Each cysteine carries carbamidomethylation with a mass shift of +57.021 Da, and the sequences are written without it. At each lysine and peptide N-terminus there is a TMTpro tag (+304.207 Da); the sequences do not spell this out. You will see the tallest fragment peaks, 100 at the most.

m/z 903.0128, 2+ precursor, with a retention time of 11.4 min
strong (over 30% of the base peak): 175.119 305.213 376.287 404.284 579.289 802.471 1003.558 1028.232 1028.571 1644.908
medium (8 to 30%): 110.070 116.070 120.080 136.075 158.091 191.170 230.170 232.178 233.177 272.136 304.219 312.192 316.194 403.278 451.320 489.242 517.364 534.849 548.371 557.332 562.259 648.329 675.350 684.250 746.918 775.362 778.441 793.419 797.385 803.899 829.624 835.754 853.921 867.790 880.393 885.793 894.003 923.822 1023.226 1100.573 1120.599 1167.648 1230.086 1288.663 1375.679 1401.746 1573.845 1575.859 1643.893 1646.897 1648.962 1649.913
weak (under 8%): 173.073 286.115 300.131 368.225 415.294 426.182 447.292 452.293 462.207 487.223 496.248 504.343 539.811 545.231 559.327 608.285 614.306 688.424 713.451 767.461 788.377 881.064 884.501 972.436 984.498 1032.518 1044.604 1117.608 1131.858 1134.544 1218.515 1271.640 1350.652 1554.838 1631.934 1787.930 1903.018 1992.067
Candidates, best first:
#1 VINGNPITIFQER (0.99)
Formula: C75[13C]7H134N20[15N]2O23; Precursor error: -3.2 ppm; Explained intensity: 30%; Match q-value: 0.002; Source protein: Glyceraldehyde-3-phosphate dehydrogenase (GAPDH, P04406); Position in protein: 68-80; Organism: Homo sapiens; Measured neutral mass: 1804.011 Da; Order not fixed by the main ion series: N3-G4, P6-I7, T8-I9, F10-E12
Identified fragments:
120.080	F immonium
158.091	y1-NH3
175.119	y1
286.115	internal-NGN
305.213	tag ion
312.192	internal-PIT
376.287	a1
404.284	b1
517.364	b2
562.259	y4-NH3
579.289	y4
675.350	y5-NH3
688.424	b4
793.419	y6
802.471	b5
894.003	p-H2O(2+)
1003.558	y8
1100.573	y9-NH3
1117.608	y9
1271.640	y11-NH3
1288.663	y11
1401.746	y12

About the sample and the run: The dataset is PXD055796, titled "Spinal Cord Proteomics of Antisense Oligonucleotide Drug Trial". Material from Homo sapiens was analysed. Sample details: run type: fraction series; material: spinal cord tissue; extract: high-pH reversed-phase peptide fraction; fraction: 23. Peptides were produced with trypsin as the protease. Instrument: Orbitrap Astral; fragmentation: HCD.